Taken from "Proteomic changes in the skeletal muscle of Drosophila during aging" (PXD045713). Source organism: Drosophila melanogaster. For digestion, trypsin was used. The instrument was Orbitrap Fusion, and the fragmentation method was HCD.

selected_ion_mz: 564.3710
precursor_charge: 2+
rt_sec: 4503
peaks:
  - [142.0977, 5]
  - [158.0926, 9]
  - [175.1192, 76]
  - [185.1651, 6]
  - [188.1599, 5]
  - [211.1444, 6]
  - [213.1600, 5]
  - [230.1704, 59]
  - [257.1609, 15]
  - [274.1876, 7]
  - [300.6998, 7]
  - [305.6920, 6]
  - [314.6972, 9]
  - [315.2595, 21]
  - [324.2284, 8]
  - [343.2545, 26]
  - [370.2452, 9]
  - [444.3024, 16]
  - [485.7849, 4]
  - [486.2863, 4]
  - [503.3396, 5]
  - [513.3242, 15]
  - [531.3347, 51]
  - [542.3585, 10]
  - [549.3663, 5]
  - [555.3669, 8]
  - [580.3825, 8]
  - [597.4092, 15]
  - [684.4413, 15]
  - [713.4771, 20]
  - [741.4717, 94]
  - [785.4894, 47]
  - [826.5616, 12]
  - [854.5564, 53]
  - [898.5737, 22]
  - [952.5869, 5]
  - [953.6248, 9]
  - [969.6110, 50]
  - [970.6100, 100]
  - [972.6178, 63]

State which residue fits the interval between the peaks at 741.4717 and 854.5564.
The gap equals 113.0847 and corresponds to leucine or isoleucine (L/I), which has a residue mass of 113.0841.

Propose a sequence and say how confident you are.
1. [+229.1629]-LTSPLLVR 0.99

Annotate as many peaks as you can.
m/z 175.1192: y1
m/z 274.1876: y2
m/z 597.4092: y5
m/z 684.4413: y6
m/z 785.4894: y7
m/z 343.2545: b1
m/z 444.3024: b2
m/z 531.3347: b3
m/z 741.4717: b5
m/z 854.5564: b6
m/z 953.6248: b7
m/z 158.0926: y1-NH3
m/z 257.1609: y2-NH3
m/z 370.2452: y3-NH3
m/z 580.3825: y5-NH3
m/z 513.3242: b3-H2O
m/z 315.2595: a1
m/z 503.3396: a3
m/z 713.4771: a5
m/z 826.5616: a6
m/z 555.3669: precursor-H2O²⁺
m/z 185.1651: int(LV-CO)
m/z 211.1444: int(PL)
m/z 213.1600: int(LV)
m/z 324.2284: int(PLL)
m/z 230.1704: cleaved tag

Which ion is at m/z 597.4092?
The ion observed at m/z 597.4092 is y5. It represents the last 5 residues (PLLVR), charge 1+.